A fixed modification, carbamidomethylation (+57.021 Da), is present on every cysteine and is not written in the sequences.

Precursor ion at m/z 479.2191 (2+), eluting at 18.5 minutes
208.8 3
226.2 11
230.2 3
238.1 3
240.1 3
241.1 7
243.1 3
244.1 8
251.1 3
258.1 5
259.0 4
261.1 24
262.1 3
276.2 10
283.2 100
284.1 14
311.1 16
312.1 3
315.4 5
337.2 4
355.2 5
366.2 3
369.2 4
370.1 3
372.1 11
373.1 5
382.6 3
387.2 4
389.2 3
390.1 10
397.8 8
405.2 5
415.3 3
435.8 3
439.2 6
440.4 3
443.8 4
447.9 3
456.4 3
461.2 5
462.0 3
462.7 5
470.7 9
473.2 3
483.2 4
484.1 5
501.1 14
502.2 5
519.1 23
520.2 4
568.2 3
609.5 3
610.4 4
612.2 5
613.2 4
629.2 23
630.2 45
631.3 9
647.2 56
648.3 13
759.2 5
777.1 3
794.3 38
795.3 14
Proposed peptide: YFQEENK (99%)
Explained intensity: 67%
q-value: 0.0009
Source protein: Inosine-5'-monophosphate dehydrogenase (guaB, P21879)
Residues: 405-411
Organism: Bacillus subtilis
Neutral mass: 956.424 Da
Fragment annotation:
mz,ion
261.1,y2
390.1,y3
519.1,y4
647.2,y5
794.3,y6
311.1,b2
439.2,b3
568.2,b4
243.1,y2-18
244.1,y2-17
372.1,y3-18
501.1,y4-18
629.2,y5-18
630.2,y5-17
283.2,a2
520.2,y4 M+1
631.3,y5-17 M+1
648.3,y5 M+1
795.3,y6 M+1

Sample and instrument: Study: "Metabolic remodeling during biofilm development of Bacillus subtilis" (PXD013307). Sample origin: Bacillus subtilis subsp. subtilis NCIB 3610 = ATCC 6051 = DSM 10. Recorded for this sample: strain: NCIB 3610; material: pellicle biofilm cells; time: 28 h. Digestion of the proteins employed trypsin. Fragmentation type: HCD. MS2 resolution: low (0.5 m/z tolerance).